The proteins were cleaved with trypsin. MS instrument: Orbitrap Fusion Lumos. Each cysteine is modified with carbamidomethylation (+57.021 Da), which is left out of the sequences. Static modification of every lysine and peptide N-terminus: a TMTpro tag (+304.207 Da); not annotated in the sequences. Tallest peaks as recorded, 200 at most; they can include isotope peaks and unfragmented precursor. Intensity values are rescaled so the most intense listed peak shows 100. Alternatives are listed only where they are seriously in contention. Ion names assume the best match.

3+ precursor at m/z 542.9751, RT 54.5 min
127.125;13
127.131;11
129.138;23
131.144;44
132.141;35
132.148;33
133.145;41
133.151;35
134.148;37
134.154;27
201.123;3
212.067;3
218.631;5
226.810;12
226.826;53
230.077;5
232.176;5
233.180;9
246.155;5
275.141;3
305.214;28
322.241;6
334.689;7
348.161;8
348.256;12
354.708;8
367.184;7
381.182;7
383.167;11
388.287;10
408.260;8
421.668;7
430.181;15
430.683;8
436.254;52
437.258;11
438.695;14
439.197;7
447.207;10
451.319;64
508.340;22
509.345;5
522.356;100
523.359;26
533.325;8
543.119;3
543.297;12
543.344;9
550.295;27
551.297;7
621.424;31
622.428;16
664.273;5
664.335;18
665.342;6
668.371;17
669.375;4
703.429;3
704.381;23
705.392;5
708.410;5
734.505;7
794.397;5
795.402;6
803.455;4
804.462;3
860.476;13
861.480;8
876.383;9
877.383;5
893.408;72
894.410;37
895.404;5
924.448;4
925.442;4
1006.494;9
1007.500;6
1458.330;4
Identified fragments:
127.13,reporter
127.13,reporter
129.14,reporter
131.14,reporter
132.14,reporter
132.15,reporter
133.15,reporter
133.15,reporter
134.15,reporter
134.15,reporter
230.08,int ND
305.21,intact tag
408.26,a(1)
436.25,b(1)
437.26,b(1) 13C
451.32,y(1)
522.36,y(2)
523.36,y(2) 13C
550.30,b(2)
551.30,b(2) 13C
621.42,y(3)
622.43,y(3) 13C
664.34,b(3)
665.34,b(3) 13C
734.51,y(4)
876.38,b(5)-NH3
877.38,b(5)-NH3 13C
893.41,b(5)
894.41,b(5) 13C
1006.49,b(6)
1007.50,b(6) 13C
First choice: MNNNDLVAK (99%)
Elemental formula: C57[13C]14H121N15[15N]4O21S
Calculated mass: 1625.9056 Da
Observed mass: 1625.903 Da
Order not shown by the fragments: N4-D5